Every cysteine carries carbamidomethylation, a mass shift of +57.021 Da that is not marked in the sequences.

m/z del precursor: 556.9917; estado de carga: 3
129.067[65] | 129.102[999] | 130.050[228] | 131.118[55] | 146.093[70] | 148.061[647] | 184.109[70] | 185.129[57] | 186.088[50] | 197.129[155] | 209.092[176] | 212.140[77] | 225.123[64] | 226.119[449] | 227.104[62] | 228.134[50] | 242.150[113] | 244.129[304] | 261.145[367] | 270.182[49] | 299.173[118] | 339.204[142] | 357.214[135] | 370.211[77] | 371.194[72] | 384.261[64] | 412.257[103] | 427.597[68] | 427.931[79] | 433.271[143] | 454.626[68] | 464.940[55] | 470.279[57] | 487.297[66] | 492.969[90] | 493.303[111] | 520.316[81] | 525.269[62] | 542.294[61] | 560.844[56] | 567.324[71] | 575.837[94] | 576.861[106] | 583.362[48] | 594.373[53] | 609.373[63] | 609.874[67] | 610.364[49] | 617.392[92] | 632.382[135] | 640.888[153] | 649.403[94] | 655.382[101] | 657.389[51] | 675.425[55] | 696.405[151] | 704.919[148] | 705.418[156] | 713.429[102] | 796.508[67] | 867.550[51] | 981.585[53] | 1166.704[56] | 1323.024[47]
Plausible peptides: {"DKLANLKKQLQQLE": "99%"}
Mods: none | Molecular formula: C73H129N21O23 | Backbone bonds with an ion: 9 of 13 | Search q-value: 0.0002 | From protein: Sin3 histone deacetylase corepressor complex component SDS3 isoform X1 (LOC113508796, A0A7E5X3A2) | Position in protein: 85-98 | Observed mass: 1667.953 Da | Residues the ladder does not order: D1-K2, A4-N5, K7-Q9
Annotated peaks: 148.061 y1, 226.119 b2-H2O, 261.145 y2, 244.129 b2, 130.050 y1-H2O, 705.418 b12++ 13C, 640.888 b11++, 696.405 b12-NH3++, 704.919 b12++, 339.204 b3-H2O, 357.214 b3, 299.173 internal LAN, 242.150 internal QL, 576.861 b10++, 412.257 internal LANL, 713.429 y12++, 655.382 b6, 520.316 b9++, 370.211 internal QLQ, 371.194 y3-H2O, 525.269 b5-NH3, 227.104 b2-NH3, 542.294 b5, 185.129 internal LA, 186.088 internal AN, 228.134 internal NL

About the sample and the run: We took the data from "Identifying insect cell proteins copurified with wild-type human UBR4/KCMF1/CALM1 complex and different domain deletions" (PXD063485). Sampled organism(s): Trichoplusia ni. Sample conditions: strain: High Five cells; material: purified recombinant human UBR4/KCMF1/CALM1 complex with copurified insect proteins; extract: HisTrap affinity and size-exclusion purification. Proteins were digested with Asp-N. Mass spectrometer Orbitrap Exploris 480, fragmentation HCD.